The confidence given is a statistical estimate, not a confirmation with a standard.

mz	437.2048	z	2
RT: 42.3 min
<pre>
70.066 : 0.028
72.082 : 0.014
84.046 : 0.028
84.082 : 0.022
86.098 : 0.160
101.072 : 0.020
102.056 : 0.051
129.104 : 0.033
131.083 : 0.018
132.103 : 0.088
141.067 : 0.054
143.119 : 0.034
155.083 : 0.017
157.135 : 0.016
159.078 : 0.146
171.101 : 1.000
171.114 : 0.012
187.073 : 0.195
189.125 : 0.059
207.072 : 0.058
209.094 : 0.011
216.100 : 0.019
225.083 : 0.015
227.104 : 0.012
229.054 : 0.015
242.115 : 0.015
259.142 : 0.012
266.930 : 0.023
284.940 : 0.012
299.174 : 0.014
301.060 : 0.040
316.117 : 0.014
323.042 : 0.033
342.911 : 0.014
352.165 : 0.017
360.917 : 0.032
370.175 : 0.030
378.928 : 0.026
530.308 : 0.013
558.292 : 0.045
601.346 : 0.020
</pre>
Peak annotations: 187.073 b2, 86.098 immonium L/I, 159.078 a2, 132.103 y1, 189.125 y2, 102.056 immonium E, 558.292 y6, 370.175 internal PGSQ, 70.066 immonium P, 84.046 immonium E-H2O, 101.072 immonium Q, 242.115 internal PGS, 299.174 y3-H2O, 316.117 b3, 171.114 y2-H2O
Top hit: GEEPGSQGL
Certainty: near certain
Other candidates: none in contention
Modified residues: none
Molecular formula: C35H56N10O16
Monoisotopic mass: 872.3876 Da
Mass error: +8.5 ppm
Bonds covered: 4 of 8
From protein: Protein phosphatase 1G (PPM1G, O15355)
Location: 178-186
Organism: Homo sapiens
Precursor neutral mass: 872.395 Da
Order not fixed by the main ion series: G1-E2, P4-Q7

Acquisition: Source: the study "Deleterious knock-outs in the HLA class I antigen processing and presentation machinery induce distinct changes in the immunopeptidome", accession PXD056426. Sample origin: Homo sapiens. Which protease was used? None; the peptides were measured undigested. Instrument: Q Exactive HF, HCD.